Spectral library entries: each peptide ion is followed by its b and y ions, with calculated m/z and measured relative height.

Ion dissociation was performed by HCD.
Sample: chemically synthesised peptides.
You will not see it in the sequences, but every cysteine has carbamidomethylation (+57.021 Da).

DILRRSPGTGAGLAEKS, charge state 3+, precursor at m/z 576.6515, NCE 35
106.050 2 y1
229.118 2 b2
234.145 23 y2
327.706 2 b5(2+)
363.187 3 y3
371.222 1 b6(2+)
434.225 2 y4
527.294 2 b10(2+)
562.812 2 b11(2+)
591.323 28 b12(2+)
647.865 45 b13(2+)
654.405 1 b5
683.383 62 b14(2+)
747.905 100 b15(2+)
811.952 2 b16(2+)

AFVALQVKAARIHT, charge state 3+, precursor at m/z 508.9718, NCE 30
120.066 1 y1
219.113 32 b2
257.124 3 y2
318.181 7 b3
389.218 1 b4
398.743 1 y7(2+)
448.277 2 y8(2+)
512.307 7 y9(2+)
526.310 2 y4
568.849 20 y10(2+)
597.347 5 y5
604.367 64 y11(2+)
653.901 100 y12(2+)
668.384 11 y6
727.436 8 y13(2+)
796.479 11 y7
895.547 6 y8
1023.606 2 y9

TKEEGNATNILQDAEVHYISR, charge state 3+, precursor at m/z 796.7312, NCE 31
175.119 22 y1
230.150 55 b2
262.151 33 y2
273.132 4 b5(2+)
338.182 36 y5(2+)
359.193 31 b3
365.672 3 b7(2+)
375.235 32 y3
387.716 12 y6(2+)
416.196 3 b8(2+)
452.238 6 y7(2+)
473.217 13 b9(2+)
487.756 18 y8(2+)
529.759 11 b10(2+)
538.298 73 y4
545.257 12 b5
586.301 2 b11(2+)
609.299 7 y10(2+)
650.331 3 b12(2+)
659.299 9 b6
665.841 16 y11(2+)
675.357 100 y5
722.383 6 y12(2+)
730.337 17 b7
743.363 2 b14(2+)
774.426 54 y6
779.405 9 y13(2+)
807.884 3 b15(2+)
829.928 6 y14(2+)
831.384 14 b8
857.418 3 b16(2+)
865.447 3 y15(2+)
903.468 43 y7
945.427 50 b9
950.979 6 y17(2+)
974.505 59 y8
1007.479 3 b18(2+)
1015.500 6 y18(2+)
1058.511 36 b10
1080.022 9 y19(2+)
1089.532 88 y9
1171.595 13 b11
1217.591 80 y10
1299.654 3 b12
1330.675 50 y11
1414.681 3 b13
1443.759 7 y12
1557.802 6 y13
1713.829 3 b16

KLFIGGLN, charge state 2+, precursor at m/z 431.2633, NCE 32
133.061 100 y1
242.186 5 b2
246.145 6 y2
360.188 4 y4
389.255 9 b3
473.272 1 y5
502.339 8 b4
559.360 3 b5
616.382 29 b6
729.466 14 b7

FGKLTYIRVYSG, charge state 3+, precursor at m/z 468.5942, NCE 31
163.071 87 y2
205.097 9 b2
274.166 3 b5(2+)
326.135 5 y3
333.192 27 b3
446.276 34 b4
490.290 100 b8(2+)
539.824 75 b9(2+)
547.324 20 b5
581.304 60 y5
600.343 4 y10(2+)
621.356 35 b10(2+)
628.854 9 y11(2+)
664.872 10 b11(2+)
694.388 51 y6
823.471 3 b7
857.452 21 y7
958.499 12 y8
979.572 6 b8
1071.583 10 y9
1078.641 5 b9

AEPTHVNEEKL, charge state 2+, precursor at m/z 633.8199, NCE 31
201.087 23 b2
260.197 17 y2
389.239 7 y3
434.730 11 y7(2+)
485.254 7 y8(2+)
533.780 100 y9(2+)
632.325 14 y5
635.315 8 b6
731.393 12 y6
868.452 20 y7
878.400 8 b8
969.500 9 y8
1007.443 21 b9
1066.553 42 y9

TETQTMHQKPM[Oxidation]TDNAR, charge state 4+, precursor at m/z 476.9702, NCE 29
175.119 3 y1
231.098 21 b2
360.199 4 y3
405.196 6 y10(3+)
410.685 12 y7(2+)
474.732 4 y8(2+)
475.226 3 y4
482.559 10 y12(3+)
525.245 9 y13(3+)
538.761 4 y9(2+)
558.928 100 y14(3+)
576.274 5 y5
601.942 20 y15(3+)
607.291 26 y10(2+)
672.811 11 y11(2+)
723.335 31 y12(2+)
820.362 12 y7

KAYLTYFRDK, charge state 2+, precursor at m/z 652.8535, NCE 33
147.113 15 y1
200.139 23 b2
262.140 5 y2
363.203 23 b3
415.214 3 y6(2+)
418.241 8 y3
471.756 3 y7(2+)
476.287 15 b4
553.287 13 y8(2+)
565.309 18 y4
577.334 5 b5
579.801 10 b9(2+)
588.806 28 y9(2+)
728.373 36 y5
740.398 3 b6
829.420 100 y6
942.504 54 y7
1105.568 67 y8
1158.594 3 b9
1176.605 54 y9

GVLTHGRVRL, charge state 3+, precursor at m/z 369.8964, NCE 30
132.102 2 y1
157.097 6 b2
300.701 2 y5(2+)
369.230 11 y6(2+)
387.271 1 y3
410.743 8 b8(2+)
419.754 100 y7(2+)
476.296 97 y8(2+)